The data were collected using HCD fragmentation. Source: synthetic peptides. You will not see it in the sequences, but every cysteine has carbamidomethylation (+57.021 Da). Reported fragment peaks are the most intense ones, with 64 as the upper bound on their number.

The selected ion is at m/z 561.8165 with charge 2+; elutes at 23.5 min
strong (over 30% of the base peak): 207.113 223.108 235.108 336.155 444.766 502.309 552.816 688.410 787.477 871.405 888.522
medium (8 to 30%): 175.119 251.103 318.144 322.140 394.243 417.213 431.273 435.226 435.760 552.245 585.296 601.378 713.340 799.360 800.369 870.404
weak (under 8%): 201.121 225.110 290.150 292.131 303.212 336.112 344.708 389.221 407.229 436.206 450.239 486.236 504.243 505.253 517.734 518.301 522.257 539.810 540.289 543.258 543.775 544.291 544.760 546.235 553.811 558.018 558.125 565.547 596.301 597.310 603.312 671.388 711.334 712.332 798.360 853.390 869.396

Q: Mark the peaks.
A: 552.816 precursor-H2O++, 688.410 y6, 444.766 y8++, 888.522 y8, 502.309 y4, 787.477 y7, 207.113 a2, 235.108 b2, 336.155 b3, 417.213 b4-H2O, 601.378 y5, 318.144 b3-H2O, 394.243 y7++, 175.119 y1, 435.226 b4, 435.760 y8-H2O++, 431.273 y3, 518.301 y9++, 504.243 b5-H2O, 303.212 y2, 522.257 b5, 603.312 b6-H2O, 407.229 a4, 344.708 y6++, 201.121 int TV, 671.388 y6-NH3

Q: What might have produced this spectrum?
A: {"SFTVSVAQKR": 0.99}

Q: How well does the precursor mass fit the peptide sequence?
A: The expected m/z is 561.8169, making the error -0.8 ppm.

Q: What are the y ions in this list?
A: y1, y2, y3, y4, y5, y6, y7, y8 and y9.

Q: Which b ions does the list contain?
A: b2, b3, b4 and b5.

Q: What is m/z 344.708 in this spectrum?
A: What appears at m/z 344.708 is y6++, namely the last 6 residues (SVAQKR), charge 2+.